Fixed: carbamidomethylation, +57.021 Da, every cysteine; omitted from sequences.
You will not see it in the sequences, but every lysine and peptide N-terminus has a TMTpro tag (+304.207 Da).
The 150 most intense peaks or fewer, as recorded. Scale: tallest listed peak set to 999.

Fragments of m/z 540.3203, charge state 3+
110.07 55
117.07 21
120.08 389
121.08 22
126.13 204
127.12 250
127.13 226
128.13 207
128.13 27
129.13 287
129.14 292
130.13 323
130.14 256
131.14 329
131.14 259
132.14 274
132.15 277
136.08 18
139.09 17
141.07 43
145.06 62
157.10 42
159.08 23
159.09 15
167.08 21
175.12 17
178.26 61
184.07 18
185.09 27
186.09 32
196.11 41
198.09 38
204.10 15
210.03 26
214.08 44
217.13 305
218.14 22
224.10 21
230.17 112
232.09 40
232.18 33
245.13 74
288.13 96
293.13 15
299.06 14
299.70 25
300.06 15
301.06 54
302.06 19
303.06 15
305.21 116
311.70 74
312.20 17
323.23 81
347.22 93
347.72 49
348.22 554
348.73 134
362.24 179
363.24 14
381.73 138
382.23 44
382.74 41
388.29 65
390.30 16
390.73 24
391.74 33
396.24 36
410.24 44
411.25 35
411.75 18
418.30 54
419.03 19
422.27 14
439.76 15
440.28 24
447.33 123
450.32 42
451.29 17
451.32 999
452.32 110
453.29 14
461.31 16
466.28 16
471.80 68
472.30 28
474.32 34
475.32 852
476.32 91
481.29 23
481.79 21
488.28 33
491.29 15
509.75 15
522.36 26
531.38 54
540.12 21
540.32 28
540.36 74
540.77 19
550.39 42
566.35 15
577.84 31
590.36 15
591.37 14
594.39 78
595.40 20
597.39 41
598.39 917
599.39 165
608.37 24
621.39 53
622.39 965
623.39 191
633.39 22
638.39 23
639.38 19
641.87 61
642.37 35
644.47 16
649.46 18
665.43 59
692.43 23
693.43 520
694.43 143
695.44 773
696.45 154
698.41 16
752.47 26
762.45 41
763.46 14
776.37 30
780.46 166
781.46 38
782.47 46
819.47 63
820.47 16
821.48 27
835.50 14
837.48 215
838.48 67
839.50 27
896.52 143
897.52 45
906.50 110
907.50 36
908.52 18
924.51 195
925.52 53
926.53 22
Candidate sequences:
1) GIFASGSPFK [confident]
PTMs: only the fixed ones | Calculated mass: 1617.9376 Da | Error: +0.9 ppm | Bonds covered: 9 of 9 | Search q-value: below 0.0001 | Protein match: NADP-dependent malic enzyme, mitochondrial (Me3, Q8BMF3) | Measured neutral mass: 1617.939 Da | Residues whose order the peaks leave open: none
Peak labels: 117.07: internal SG-CO | 120.08: imm F | 121.08: imm F iso1 | 126.13: reporter ion | 127.12: reporter ion | 127.13: reporter ion | 128.13: reporter ion | 128.13: reporter ion | 129.13: reporter ion | 129.14: reporter ion | 130.13: reporter ion | 130.14: reporter ion | 131.14: reporter ion | 131.14: reporter ion | 132.14: reporter ion | 132.15: reporter ion | 141.07: internal AS-H2O | 145.06: internal SG | 157.10: internal SP-CO | 159.08: internal AS | 167.08: internal SP-H2O | 185.09: internal SP | 214.08: internal SGS-H2O | 217.13: internal PF-CO | 218.14: internal PF-CO iso1 | 232.09: internal SGS | 245.13: internal PF | 299.70: y2++ | 305.21: tag ion | 348.22: y3++ | 348.73: y3++ iso1 | 362.24: b1 | 363.24: b1 iso1 | 382.74: y4-H2O++ | 391.74: y4++ | 447.33: a2 | 451.32: y1 | 452.32: y1 iso1 | 475.32: b2 | 476.32: b2 iso1 | 540.32: precursor+++ | 594.39: a3 | 595.40: a3 iso1 | 598.39: y2 | 599.39: y2 iso1 | 622.39: b3 | 623.39: b3 iso1 | 665.43: a4 | 693.43: b4 | 694.43: b4 iso1 | 695.44: y3 | 696.45: y3 iso1 | 762.45: b5-H2O | 763.46: b5-H2O iso1 | 780.46: b5 | 781.46: b5 iso1 | 782.47: y4 | 819.47: b6-H2O | 820.47: b6-H2O iso1 | 821.48: y5-H2O | 837.48: b6 | 838.48: b6 iso1 | 839.50: y5 | 896.52: a7 | 897.52: a7 iso1 | 906.50: b7-H2O | 907.50: b7-H2O iso1 | 908.52: y6-H2O | 924.51: b7 | 925.52: b7 iso1 | 926.53: b7 iso2

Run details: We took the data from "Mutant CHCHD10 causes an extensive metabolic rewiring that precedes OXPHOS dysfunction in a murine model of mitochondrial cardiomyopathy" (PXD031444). Derived from Mus musculus. Protease for the digest: trypsin. Data were collected with HCD fragmentation on Orbitrap Fusion Lumos.